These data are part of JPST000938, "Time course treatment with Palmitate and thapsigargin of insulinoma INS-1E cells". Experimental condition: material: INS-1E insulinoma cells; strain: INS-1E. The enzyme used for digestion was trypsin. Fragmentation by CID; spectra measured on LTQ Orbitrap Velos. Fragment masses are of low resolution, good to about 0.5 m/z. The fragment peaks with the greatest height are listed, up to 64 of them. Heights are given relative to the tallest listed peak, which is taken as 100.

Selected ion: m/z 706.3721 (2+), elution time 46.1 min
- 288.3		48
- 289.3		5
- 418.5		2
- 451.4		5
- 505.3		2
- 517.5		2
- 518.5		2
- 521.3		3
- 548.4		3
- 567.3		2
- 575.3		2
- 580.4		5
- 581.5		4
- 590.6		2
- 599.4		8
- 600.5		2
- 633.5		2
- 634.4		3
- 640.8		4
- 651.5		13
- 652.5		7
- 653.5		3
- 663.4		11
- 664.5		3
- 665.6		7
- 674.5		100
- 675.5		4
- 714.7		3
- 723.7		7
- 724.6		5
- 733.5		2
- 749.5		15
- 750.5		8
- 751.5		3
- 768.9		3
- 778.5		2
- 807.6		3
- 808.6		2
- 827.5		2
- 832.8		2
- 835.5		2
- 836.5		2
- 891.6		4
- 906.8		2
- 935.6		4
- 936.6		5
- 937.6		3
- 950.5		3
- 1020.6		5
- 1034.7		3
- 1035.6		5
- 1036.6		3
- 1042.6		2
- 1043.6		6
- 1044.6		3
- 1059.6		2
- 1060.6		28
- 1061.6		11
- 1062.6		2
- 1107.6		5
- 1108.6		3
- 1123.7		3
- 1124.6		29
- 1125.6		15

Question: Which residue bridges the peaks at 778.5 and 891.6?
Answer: Observed 113.1, residue mass 113.1, matched to leucine or isoleucine (L/I).

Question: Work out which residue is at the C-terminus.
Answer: Arginine (R).

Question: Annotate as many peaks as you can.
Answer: y2 +IR = 288.3 | y5 +M(+15.99)LD = 663.4 | y6 +D = 778.5 | y7 +L = 891.6 | y8 +E = 1020.6 | b2 +(+304.21)-SE = 521.3 | b3 +L = 634.4 | b4 +D = 749.5 | b7 +M(+15.99)LD = 1124.6 | y5 13C = 664.5 | b4 13C = 750.5 | b7 13C = 1125.6

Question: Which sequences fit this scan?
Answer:
1. (+304.21)-SELDM(+15.99)LDIR [99%]

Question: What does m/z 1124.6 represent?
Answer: m/z 1124.6 corresponds to b7, i.e. the first 7 residues (SELDMLD), charge 1+.